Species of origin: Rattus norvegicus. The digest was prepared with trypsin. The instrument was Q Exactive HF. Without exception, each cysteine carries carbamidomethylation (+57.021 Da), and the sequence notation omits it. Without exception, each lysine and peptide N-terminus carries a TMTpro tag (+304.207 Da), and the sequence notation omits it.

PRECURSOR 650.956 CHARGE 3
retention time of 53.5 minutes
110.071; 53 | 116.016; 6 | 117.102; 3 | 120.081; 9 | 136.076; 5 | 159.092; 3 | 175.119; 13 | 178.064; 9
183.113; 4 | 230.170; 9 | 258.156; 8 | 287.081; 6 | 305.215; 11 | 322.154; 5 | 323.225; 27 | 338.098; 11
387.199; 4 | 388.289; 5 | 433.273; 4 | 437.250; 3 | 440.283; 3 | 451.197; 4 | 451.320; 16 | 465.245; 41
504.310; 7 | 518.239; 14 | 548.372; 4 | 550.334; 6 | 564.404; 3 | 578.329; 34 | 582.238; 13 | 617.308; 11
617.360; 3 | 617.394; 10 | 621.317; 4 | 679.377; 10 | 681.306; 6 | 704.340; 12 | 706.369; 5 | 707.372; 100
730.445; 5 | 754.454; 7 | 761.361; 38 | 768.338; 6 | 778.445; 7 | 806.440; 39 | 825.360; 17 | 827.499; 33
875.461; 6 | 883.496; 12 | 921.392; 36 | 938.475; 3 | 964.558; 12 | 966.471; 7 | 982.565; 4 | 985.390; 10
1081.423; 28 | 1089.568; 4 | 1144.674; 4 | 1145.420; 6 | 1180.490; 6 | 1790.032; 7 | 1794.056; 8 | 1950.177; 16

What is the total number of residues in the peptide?
Residue count: 13.

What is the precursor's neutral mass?
1949.846 Da, where the mass equals 3 times (m/z − 1.00728).

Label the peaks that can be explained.
b3 (707.37) | b1 (465.25) | b4 (806.44) | y7-CH4SO (761.36) | y8-CH4SO (921.39) | b2 (578.33) | y9-CH4SO (1081.42) | y7 (825.36) | y4-CH4SO (518.24) | y1 (175.12) | y4 (582.24) | y6-CH4SO (704.34) | y5-CH4SO (617.31) | intact tag (305.22) | y8 (985.39) | a3 (679.38) | y2-CH4SO (258.16) | a4 (778.45) | b5 (966.47) | y9 (1145.42) | a2 (550.33) | y6 (768.34) | y10-CH4SO (1180.49) | y5 (681.31) | y2 (322.15) | y3 (451.20) | y3-CH4SO (387.20) | a5 (938.48) | a1 (437.25)

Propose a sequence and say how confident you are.
  CIEVCCGSVMEM(ox)R (confidence 99%)

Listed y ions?
y1, y2, y3, y4, y5, y6, y7, y8 and y9.

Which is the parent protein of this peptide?
Sodium/potassium-transporting ATPase subunit alpha-1 (Atp1a1, P06685), residues 459 to 471 (not unique: other genes encoding it, 1).

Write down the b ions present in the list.
b1, b2, b3, b4 and b5.

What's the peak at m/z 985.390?
Peak at m/z 985.390, assigned y8: the last 8 residues (CGSVMEMR), charge 1+.